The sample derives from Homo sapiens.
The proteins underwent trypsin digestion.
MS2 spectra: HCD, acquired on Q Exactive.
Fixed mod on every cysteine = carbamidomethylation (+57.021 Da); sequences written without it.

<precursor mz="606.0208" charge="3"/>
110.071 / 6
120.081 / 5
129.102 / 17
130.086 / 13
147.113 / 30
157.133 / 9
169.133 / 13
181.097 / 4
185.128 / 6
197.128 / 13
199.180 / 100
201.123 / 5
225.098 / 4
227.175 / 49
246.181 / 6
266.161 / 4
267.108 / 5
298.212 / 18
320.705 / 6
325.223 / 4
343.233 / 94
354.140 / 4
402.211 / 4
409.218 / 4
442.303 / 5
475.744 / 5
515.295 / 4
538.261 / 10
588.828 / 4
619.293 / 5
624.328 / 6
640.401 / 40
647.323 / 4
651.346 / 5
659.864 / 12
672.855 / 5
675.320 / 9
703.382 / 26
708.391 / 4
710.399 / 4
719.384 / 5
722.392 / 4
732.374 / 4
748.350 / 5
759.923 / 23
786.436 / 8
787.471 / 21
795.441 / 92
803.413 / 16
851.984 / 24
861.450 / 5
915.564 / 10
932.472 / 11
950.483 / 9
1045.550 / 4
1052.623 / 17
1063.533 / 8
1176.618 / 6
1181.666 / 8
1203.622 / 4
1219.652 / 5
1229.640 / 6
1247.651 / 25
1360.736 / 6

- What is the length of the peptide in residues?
  The peptide is 16 residues long.

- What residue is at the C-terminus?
  It is lysine (K).

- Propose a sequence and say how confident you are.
  LLALSHEHKFPTVPVK
Conf.: 0.99
Other contenders: none in contention

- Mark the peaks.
  Imm-H = 110.071, Imm-F = 120.081, y1-H2O = 129.102, y1-NH3 = 130.086, y1 = 147.113, internal LA-CO = 157.133, internal VP-CO = 169.133, internal LA = 185.128, internal VP = 197.128, a2 = 199.180, internal LS = 201.123, internal SH = 225.098, b2 = 227.175, y2 = 246.181, internal HK = 266.161, internal HE = 267.108, b3 = 298.212, y6²⁺ = 320.705, y3-H2O = 325.223, y3 = 343.233, internal SHE = 354.140, internal ALSH = 409.218, y4 = 442.303, b9²⁺ = 515.295, b10²⁺ = 588.828, y6 = 640.401, y11²⁺ = 659.864, y12²⁺ = 703.382, y13²⁺ = 759.923, y14-H2O²⁺ = 786.436, y7 = 787.471, y14²⁺ = 795.441, y15²⁺ = 851.984, y8 = 915.564, y9 = 1052.623, y10 = 1181.666